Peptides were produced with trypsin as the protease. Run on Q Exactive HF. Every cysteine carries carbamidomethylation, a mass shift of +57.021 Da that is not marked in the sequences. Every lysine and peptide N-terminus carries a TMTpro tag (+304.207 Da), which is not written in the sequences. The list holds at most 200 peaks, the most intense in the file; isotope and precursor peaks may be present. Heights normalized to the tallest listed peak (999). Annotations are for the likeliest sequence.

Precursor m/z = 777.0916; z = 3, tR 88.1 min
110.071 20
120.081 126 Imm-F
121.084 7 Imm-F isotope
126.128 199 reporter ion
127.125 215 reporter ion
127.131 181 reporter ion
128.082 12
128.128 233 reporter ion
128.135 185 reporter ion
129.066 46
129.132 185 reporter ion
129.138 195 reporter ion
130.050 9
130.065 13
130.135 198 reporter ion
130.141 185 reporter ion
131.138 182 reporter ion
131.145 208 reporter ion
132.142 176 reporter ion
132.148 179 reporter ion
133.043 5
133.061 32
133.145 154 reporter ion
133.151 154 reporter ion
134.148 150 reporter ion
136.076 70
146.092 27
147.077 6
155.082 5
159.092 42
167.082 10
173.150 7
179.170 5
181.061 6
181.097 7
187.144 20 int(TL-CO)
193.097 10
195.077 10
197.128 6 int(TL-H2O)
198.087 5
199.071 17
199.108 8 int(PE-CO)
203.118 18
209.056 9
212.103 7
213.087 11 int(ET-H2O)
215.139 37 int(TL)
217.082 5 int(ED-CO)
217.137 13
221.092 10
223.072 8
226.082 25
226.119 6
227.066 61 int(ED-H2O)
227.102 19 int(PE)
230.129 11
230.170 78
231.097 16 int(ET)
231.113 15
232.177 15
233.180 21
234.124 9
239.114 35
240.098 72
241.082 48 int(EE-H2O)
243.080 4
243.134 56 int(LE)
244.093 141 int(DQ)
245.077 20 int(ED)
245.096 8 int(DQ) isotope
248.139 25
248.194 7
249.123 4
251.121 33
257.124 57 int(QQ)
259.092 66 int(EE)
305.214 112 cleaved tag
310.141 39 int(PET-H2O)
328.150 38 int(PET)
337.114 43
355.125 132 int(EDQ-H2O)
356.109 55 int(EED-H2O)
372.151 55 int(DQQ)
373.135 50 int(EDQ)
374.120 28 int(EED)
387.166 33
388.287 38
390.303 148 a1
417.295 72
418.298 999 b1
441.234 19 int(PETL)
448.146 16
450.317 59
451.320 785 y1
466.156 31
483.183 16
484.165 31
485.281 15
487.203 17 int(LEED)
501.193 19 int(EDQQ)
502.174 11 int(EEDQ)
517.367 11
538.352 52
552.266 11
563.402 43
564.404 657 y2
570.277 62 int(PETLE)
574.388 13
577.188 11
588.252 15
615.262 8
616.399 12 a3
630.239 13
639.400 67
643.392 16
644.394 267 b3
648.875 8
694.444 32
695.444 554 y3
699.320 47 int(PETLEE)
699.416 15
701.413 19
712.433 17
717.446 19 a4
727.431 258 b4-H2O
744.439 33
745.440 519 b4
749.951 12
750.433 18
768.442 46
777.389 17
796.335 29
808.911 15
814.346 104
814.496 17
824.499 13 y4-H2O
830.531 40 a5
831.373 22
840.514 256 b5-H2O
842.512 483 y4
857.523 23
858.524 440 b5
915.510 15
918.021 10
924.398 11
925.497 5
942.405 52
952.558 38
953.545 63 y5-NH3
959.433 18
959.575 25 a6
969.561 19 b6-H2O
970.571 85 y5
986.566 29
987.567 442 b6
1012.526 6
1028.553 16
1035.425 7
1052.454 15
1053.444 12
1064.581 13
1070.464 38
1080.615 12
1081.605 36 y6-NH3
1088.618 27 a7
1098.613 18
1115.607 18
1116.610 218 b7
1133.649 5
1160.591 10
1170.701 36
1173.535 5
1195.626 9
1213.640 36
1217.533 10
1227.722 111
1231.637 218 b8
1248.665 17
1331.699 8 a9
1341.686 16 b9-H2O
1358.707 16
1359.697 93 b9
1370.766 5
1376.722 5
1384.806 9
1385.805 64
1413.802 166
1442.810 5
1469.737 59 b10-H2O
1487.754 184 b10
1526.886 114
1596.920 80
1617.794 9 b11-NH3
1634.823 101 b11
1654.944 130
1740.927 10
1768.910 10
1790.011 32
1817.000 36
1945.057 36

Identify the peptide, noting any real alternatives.
1. IPETLEEDQQFMLK (confidence 99%)